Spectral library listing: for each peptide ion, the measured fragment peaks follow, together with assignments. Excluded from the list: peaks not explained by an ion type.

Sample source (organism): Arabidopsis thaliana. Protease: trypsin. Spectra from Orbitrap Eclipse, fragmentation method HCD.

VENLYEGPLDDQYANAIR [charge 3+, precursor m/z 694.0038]
136.075 705 immonium Y
175.118 567 y1
201.123 319 a2
229.118 269 b2
244.092 245 internal-EN
343.161 432 b3
383.192 264 internal-GPLD
441.199 251 internal-PLDD
456.244 235 b4
473.283 577 y4
544.318 890 y5
707.383 999 y6
818.412 354 y7-NH3
835.435 266 y7
950.469 319 y8
1065.489 481 y9
ID confidence: 0.99

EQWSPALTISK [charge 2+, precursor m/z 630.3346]
102.054 188 a1
129.102 53 y1-H2O
147.112 117 y1
159.091 999 immonium W
169.096 106 internal-PA
234.144 306 y2
240.097 689 b2-H2O
241.081 143 b2-NH3
246.122 200 internal-WS-CO
258.107 550 b2
274.119 79 internal-WS
282.181 159 internal-PAL
347.228 107 y3
369.213 61 internal-SPAL
383.228 172 internal-PALT
426.175 167 b3-H2O
448.276 328 y4
496.308 59 internal-PALTI
513.210 72 b4-H2O
561.358 102 y5
729.449 770 y7
798.467 58 y8-H2O
816.481 249 y8
1002.559 133 y9
ID confidence: 0.99